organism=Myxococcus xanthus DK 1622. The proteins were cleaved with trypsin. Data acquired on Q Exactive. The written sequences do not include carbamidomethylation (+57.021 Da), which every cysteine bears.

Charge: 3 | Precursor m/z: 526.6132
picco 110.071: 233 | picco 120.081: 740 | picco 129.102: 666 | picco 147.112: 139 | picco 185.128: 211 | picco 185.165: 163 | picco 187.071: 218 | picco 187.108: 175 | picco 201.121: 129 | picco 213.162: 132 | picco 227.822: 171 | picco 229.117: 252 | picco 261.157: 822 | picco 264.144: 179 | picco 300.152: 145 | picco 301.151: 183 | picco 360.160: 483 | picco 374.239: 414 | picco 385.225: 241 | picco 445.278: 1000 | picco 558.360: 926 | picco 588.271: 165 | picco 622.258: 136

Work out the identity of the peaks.
y1: 147.11
y2: 261.16
y3: 374.24
y4: 445.28
y5: 558.36
b2: 229.12
b3: 360.16
b5: 588.27
y1-H2O: 129.10
a2: 201.12
int(IA): 185.13
int(AD): 187.07
imm F: 120.08

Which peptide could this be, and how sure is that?
IDMLDFADVIAINK (prob. 99%)